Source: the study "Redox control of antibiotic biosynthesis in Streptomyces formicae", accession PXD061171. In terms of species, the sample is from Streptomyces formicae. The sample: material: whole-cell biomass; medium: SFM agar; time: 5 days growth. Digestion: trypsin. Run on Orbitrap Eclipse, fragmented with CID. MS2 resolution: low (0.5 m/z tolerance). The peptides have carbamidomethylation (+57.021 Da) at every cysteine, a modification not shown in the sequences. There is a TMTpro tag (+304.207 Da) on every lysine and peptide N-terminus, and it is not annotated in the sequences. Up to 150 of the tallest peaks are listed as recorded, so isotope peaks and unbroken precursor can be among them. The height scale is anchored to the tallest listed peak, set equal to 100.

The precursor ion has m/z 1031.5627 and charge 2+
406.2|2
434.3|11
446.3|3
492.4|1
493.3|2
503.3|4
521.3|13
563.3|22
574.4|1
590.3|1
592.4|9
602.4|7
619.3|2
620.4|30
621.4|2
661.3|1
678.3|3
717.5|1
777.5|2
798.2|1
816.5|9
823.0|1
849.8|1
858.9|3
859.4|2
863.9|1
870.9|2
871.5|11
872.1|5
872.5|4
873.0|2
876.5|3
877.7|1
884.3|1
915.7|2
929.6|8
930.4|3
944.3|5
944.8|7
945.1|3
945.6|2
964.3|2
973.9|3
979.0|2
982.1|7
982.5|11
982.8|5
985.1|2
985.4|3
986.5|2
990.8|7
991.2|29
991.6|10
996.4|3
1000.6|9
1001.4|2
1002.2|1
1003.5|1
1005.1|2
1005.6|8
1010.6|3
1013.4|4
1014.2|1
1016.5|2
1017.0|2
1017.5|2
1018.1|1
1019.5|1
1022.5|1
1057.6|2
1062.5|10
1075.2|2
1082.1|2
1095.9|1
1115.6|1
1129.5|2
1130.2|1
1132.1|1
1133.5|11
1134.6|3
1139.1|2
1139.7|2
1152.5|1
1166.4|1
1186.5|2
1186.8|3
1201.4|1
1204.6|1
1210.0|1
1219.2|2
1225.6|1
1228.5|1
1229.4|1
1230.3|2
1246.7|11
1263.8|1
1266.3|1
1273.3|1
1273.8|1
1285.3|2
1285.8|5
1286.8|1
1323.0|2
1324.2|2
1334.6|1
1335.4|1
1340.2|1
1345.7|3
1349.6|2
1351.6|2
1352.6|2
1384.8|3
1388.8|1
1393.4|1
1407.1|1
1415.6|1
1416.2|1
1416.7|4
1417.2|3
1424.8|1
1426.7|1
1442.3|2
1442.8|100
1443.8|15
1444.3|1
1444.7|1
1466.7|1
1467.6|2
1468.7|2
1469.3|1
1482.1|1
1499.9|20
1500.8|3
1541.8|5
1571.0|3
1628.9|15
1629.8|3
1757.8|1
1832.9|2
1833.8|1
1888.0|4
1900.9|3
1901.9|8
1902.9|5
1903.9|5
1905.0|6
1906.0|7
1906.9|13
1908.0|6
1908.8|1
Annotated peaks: a1 406.2, b1 434.3, b2 521.3, y5 563.3, a3 592.4, b3-H2O 602.4, b3 620.4, b3 iso1 621.4, y6 678.3, b5 816.5, y8 876.5, y8 iso1 877.7, b6 929.6, b6 iso1 930.4, b7-H2O 982.5, b7 1000.6, y9 1005.6, y10 1062.5, y11 1133.5, y11 iso1 1134.6, b9 1186.8, y12 1246.7, b10 1285.8, b10 iso1 1286.8, y13 1345.7, b11 1384.8, y14 1442.8, y14 iso1 1443.8, b12 1499.9, b12 iso1 1500.8, y15 1541.8, b13 1571.0, y16 1628.9, y16 iso1 1629.8, b16 1888.0
Suggested sequence: ESVPVLAGEVVDASVMR
Reliability: 0.99
Calculated mass: 2061.1101 Da
Explained intensity: 55%
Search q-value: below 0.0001
Protein's organism: Streptomyces formicae
Precursor neutral mass: 2061.111 Da
Stretches of unproven order: S14-M16